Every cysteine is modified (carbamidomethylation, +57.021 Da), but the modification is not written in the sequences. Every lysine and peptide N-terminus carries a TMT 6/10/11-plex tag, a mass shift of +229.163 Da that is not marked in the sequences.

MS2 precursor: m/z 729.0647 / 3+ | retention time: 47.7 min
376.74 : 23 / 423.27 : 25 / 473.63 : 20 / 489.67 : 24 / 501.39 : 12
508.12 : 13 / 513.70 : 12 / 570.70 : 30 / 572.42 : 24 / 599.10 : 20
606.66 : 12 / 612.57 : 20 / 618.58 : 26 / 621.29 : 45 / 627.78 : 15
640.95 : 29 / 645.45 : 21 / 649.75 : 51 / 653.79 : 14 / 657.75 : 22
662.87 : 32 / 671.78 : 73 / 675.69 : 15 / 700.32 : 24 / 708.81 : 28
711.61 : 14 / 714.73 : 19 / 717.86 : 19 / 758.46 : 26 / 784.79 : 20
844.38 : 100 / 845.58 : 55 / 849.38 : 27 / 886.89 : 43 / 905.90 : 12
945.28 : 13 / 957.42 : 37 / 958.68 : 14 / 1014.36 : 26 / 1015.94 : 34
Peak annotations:
489.67	y2
618.58	y3
473.63	y6 2+
513.70	b6 2+
570.70	b7 2+
621.29	b8 2+
671.78	b9 2+
784.79	b11 2+
849.38	b12 2+
905.90	b13 2+
Peptide: RPNWNQNTTPEELK
Certainty: 99%
Next best: none
Modifications: only the fixed ones; Formula: C90[13C]8H155N25[15N]2O29; Theoretical neutral mass: 2184.1693 Da; Precursor error: +1.4 ppm; Matched intensity: 27%; Bond coverage: 7 of 13; From protein: Large subunit GTPase 1 homolog (LSG1, Q9H089); Residues: 116-129; Taxon: Homo sapiens; Order not shown by the fragments: R1-Q6, P10-E11

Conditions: The sample analysed here came from Homo sapiens. Sample details: run type: fraction series; material: hiPSC-derived pancreatic endocrine cells and adult pancreatic islets (mixed in TMT pool); extract: basic pH reversed-phase peptide fraction. The sample was digested using trypsin. The peptide ions were fragmented by CID; the mass spectrometer was Orbitrap Fusion. Fragments were measured at unit resolution, so match them within 0.5 m/z.